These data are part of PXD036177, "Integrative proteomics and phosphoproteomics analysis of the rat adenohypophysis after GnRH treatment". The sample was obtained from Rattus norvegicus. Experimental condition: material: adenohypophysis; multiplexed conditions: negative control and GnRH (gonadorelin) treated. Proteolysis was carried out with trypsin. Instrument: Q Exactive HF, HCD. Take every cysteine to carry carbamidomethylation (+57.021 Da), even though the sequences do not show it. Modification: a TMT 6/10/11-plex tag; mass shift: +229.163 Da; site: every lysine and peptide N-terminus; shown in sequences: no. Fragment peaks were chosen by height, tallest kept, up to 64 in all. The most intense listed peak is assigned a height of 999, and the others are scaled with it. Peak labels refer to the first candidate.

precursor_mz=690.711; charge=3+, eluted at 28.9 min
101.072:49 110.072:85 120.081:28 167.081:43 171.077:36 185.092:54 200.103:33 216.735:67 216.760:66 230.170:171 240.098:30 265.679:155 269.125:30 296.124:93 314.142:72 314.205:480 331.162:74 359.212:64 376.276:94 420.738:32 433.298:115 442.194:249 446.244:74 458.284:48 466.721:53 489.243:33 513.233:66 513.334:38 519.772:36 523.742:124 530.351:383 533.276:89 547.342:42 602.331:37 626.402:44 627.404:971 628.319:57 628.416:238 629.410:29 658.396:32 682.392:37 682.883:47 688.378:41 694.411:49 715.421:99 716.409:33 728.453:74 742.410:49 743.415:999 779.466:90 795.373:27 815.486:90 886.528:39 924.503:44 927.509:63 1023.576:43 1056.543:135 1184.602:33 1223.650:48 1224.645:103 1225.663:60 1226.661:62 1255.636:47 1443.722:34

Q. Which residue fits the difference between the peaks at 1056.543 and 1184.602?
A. The interval measures 128.059 and matches glutamine (Q), residue mass 128.059.

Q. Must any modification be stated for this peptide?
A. No, there is none to report.

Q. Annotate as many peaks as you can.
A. 376.276 y(1) | 433.298 y(2) | 530.351 y(3) | 265.679 y(3)++ | 627.404 y(4) | 314.205 y(4)++ | 728.453 y(5) | 815.486 y(6) | 886.528 y(7) | 446.244 b(2) | 533.276 b(3) | 743.415 b(5) | 1056.543 b(8) | 1184.602 b(9) | 1255.636 b(10) | 1443.722 b(12) | 715.421 a(5) | 167.081 internal SP-H2O | 185.092 internal SP | 200.103 internal QA | 442.194 internal PSEQ | 513.233 internal PSEQA | 101.072 imm(Q) | 230.170 intact tag

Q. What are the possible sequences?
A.
#1 TDSPLPSEQASTPPGK: 0.99
Further peaks fit a co-eluting peptide: EVTEFGNK [z=2] - 458.284 b(2) | 547.342 y(3) | 694.411 y(4) | 924.503 y(6) | 1023.576 y(7)